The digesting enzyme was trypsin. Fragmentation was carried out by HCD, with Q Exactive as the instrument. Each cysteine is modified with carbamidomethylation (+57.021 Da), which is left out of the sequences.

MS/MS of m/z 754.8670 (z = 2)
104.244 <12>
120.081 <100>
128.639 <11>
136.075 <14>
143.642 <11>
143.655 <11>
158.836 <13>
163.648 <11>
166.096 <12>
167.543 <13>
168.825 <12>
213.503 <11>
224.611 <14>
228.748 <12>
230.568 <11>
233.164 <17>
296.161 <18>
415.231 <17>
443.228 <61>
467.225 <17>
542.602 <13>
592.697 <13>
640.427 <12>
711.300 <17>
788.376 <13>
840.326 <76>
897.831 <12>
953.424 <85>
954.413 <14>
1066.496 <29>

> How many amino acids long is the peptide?
12 residues long.

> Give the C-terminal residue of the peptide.
R, arginine.

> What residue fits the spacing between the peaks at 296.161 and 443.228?
Between the peaks lies a gap of 147.067, matching phenylalanine (F), for which the residue mass is 147.068.

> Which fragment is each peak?
467.225 [y3 +YER], 711.300 [y5 +ED], 840.326 [y6 +E], 953.424 [y7 +L], 1066.496 [y8 +L], 296.161 [b3 +[-17.0265]-QAI], 443.228 [b4 +F], 415.231 [a4], 120.081 [F immonium], 136.075 [Y immonium]

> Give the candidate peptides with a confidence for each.
[-17.0265]-QAIFLLEEDYER
Conf.: 99%

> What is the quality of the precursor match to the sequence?
The expected m/z is 754.8670, making the error 0.0 ppm.

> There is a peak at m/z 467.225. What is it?
m/z 467.225 is due to y3, that is, the last 3 residues (YER), charge 1+.